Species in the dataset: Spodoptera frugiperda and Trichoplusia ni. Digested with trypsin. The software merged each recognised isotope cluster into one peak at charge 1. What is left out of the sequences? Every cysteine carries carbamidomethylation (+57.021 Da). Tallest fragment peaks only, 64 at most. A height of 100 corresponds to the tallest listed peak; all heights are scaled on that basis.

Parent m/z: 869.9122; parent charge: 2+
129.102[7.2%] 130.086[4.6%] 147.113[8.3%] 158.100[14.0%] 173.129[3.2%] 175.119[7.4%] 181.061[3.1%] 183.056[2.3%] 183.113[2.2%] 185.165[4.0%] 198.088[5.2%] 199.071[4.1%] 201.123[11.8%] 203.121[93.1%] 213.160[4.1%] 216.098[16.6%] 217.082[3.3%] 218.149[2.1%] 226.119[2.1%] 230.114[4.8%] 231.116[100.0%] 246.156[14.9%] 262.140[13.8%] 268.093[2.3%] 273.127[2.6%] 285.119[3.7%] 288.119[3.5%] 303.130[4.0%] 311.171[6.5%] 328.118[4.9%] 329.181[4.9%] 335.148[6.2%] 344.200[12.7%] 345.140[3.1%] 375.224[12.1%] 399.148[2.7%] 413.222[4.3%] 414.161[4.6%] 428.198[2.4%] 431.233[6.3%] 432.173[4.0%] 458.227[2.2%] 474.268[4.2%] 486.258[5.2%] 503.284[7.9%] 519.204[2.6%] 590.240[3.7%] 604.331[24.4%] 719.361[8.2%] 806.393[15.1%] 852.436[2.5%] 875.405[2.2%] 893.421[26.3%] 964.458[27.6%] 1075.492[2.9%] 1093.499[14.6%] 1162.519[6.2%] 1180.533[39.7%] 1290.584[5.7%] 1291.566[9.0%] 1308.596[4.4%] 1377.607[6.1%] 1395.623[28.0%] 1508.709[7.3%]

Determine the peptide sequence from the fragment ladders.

Precursor: m/z 869.9122; charge: 2+; neutral mass: 1737.810 Da.

We read the y series from the C-terminus, starting from water plus a proton (19.018):
y1 147.113: +128.095 = K
y2 262.140: +115.027 = D
y3 375.224: +113.084 = L/I
y4 503.284: +128.060 = Q
y5 604.331: +101.047 = T
y6 719.361: +115.030 = D
y7 806.393: +87.032 = S
y8 893.421: +87.028 = S
y9 964.458: +71.037 = A
y10 1093.499: +129.041 = E
y11 1180.533: +87.034 = S
y12 1308.596: +128.063 = Q
y13 1395.623: +87.027 = S
y14 1508.709: +113.086 = L/I
Mass difference, last y ion to MH+: 230.11 = possibly E + T, or M + V (order not shown)

b-ion ladder, read starting at the N-terminus, from a single proton (1.007):
b2 231.116: +230.109 = possibly E + T, or M + V (order not shown)
b3 344.200: +113.084 = L/I
b4 431.233: +87.033 = S

Sequence with mass gaps: [230.109]LSQSEASSDTQLDK. Leu and Ile weigh the same, so both are written L.

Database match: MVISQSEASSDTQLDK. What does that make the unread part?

MV accounts for the 230.109 gap (calc. 230.109).
Whole peptide: calculated 1737.809 Da, measured 1737.810.

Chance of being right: 99%
Ion assignments: 129.102 y1-H2O | 130.086 y1-NH3 | 147.113 y1 | 173.129 int IS-CO | 183.113 int IS-H2O | 185.165 int VI-CO | 198.088 int SQ-H2O | 199.071 int SE-H2O | 201.123 int IS | 203.121 a2 | 213.160 int VI | 216.098 int SQ | 217.082 int SE | 230.114 int TQ | 231.116 b2 | 262.140 y2 | 285.119 int SQS-H2O | 288.119 int SEA | 303.130 int SQS | 311.171 int ISQ-H2O | 329.181 int ISQ | 344.200 b3 | 345.140 int QSE | 375.224 y3 | 413.222 b4-H2O | 431.233 b4 | 432.173 int SQSE | 458.227 int DTQL | 486.258 y4-NH3 | 503.284 y4 | 604.331 y5 | 719.361 y6 | 806.393 y7 | 875.405 y8-H2O | 893.421 y8 | 964.458 y9 | 1075.492 y10-H2O | 1093.499 y10 | 1162.519 y11-H2O | 1180.533 y11 | 1290.584 y12-H2O | 1291.566 y12-NH3 | 1308.596 y12 | 1377.607 y13-H2O | 1395.623 y13 | 1508.709 y14